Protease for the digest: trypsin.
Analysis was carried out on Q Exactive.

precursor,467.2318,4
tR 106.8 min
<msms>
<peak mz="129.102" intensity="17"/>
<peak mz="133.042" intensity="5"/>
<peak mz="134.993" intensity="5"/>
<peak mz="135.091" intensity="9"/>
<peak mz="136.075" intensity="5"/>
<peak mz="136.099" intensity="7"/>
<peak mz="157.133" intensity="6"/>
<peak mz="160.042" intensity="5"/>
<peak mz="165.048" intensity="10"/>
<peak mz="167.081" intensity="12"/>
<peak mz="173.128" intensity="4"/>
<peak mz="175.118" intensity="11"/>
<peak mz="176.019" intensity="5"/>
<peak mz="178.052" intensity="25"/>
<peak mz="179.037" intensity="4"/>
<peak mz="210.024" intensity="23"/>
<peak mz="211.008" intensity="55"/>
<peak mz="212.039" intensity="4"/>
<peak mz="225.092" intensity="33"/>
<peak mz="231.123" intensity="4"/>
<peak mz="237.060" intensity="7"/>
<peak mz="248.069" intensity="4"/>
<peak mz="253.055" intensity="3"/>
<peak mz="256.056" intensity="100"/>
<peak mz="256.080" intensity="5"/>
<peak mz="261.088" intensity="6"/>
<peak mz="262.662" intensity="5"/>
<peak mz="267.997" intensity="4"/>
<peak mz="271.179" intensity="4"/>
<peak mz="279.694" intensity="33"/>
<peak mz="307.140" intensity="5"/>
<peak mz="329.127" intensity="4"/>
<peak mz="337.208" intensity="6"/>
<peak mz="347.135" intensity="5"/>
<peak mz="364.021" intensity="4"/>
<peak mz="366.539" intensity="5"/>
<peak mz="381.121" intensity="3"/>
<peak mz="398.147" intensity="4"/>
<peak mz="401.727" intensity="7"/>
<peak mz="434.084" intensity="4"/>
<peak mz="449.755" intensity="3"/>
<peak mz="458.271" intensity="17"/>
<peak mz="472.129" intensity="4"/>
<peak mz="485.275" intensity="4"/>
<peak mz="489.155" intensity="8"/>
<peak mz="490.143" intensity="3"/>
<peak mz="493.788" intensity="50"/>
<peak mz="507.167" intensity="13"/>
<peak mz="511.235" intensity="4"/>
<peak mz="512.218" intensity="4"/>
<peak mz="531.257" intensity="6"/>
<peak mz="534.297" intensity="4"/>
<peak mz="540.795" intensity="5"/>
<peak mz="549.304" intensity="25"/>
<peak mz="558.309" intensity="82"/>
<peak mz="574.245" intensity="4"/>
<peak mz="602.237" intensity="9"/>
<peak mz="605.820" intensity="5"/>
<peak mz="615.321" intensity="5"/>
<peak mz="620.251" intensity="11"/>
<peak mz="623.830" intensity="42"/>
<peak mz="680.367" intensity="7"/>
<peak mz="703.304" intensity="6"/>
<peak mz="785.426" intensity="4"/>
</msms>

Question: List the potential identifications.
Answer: QMSC(cam)LMEALEDKRVR
Certainty: 99%
Other possibilities: n/a

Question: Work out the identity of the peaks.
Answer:
175.118: y1
279.694: y4^2
337.208: y5^2
401.727: y6^2
458.271: y7^2
493.788: y8^2
558.309: y9^2
623.830: y10^2
680.367: y11^2
347.135: b3
507.167: b4
620.251: b5
271.179: y4-17^2
785.426: y6-17
449.755: y7-17^2
485.275: y8-17^2
549.304: y9-18^2
615.321: y10-17^2
329.127: b3-18
489.155: b4-18
490.143: b4-17
602.237: b5-18
248.069: int SC(cam)
261.088: int ME
133.042: imm C(cam)